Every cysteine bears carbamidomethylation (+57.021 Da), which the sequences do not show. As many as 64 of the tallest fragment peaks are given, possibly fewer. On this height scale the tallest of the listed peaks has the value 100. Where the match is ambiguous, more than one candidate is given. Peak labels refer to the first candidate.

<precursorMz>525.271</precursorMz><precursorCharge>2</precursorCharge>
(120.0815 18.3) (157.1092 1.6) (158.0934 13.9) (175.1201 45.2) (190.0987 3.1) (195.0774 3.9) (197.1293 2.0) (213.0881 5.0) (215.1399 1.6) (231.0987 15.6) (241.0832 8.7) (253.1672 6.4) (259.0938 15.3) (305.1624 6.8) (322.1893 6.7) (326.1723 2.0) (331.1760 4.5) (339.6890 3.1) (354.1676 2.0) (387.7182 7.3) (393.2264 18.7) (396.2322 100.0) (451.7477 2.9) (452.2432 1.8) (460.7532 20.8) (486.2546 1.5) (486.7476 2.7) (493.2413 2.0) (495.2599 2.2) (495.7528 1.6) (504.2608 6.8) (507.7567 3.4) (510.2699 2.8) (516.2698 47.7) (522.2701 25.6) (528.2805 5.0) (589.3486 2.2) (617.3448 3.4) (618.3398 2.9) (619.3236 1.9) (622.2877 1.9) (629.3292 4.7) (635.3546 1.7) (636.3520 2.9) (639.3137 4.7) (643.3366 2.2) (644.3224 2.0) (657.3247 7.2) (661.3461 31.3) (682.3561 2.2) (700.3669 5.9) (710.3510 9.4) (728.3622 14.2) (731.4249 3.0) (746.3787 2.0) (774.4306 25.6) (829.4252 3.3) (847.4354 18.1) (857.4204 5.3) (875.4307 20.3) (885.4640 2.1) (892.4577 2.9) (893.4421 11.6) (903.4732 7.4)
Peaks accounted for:
175.1201,y1
322.1893,y2
393.2264,y3
522.2701,y4
339.6890,y5++
396.2322,y6++
460.7532,y7++
259.0938,b2
528.2805,b4
657.3247,b5
728.3622,b6
875.4307,b7
157.1092,y1-H2O
158.0934,y1-NH3
305.1624,y2-NH3
504.2608,y4-H2O
661.3461,y5-NH3
331.1760,y5-NH3++
774.4306,y6-NH3
387.7182,y6-NH3++
903.4732,y7-NH3
451.7477,y7-H2O++
452.2432,y7-NH3++
241.0832,b2-H2O
354.1676,b3-H2O
510.2699,b4-H2O
639.3137,b5-H2O
710.3510,b6-H2O
857.4204,b7-H2O
231.0987,a2
629.3292,a5
700.3669,a6
847.4354,a7
516.2698,prec-H2O++
120.0815,imm(F)
Best hit: EEIREAFR
Confidence: almost certain, 99%
Molecular formula: C45H72N14O15; Calculated mass: 1048.5302 Da; Intensity explained: 86%; Species: Trichoplusia ni; Neutral mass: 1048.527 Da; Specificity: one end was not made by the enzyme

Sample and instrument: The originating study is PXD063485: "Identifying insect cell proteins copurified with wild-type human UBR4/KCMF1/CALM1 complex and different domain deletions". The biological material was derived from Trichoplusia ni. Sample details: strain: High Five cells; material: purified recombinant human UBR4/KCMF1/CALM1 complex with copurified insect proteins; extract: HisTrap affinity and size-exclusion purification. Enzyme used for proteolysis: trypsin. Mass spectrometer Orbitrap Exploris 480, fragmentation HCD.